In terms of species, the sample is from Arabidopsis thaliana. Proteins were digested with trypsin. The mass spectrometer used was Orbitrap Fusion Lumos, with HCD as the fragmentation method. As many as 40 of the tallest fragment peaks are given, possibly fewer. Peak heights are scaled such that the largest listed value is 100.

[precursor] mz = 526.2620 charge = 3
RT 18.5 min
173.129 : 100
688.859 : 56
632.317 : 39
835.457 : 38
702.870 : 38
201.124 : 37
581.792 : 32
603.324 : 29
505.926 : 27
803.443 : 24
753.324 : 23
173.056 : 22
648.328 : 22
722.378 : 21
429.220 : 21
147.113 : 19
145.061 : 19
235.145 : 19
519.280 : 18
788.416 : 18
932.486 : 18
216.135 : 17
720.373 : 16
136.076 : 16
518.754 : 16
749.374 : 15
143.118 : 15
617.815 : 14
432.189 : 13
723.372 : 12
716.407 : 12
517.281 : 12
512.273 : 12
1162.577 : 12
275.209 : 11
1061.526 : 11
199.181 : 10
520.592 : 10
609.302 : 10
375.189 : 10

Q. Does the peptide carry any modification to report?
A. Yes, this peptide has carbamylation on the N-terminus.

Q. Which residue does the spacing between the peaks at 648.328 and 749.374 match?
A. The difference is 101.046, which corresponds to threonine (T), residue mass 101.048.

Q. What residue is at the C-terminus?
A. It is lysine (K).

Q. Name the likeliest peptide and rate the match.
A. (carb)-EGLKLDETEDEKK, high, 90%

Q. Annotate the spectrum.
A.
702.87 → y(12)^2+
173.06 → b(1)
648.33 → y(5)
147.11 → y(1)
145.06 → a(1)
519.28 → y(4)
749.37 → y(6)
617.82 → y(10)^2+
275.21 → y(2)
520.59 → prec-NH3^3+
609.30 → y(10)-NH3^2+
375.19 → y(6)^2+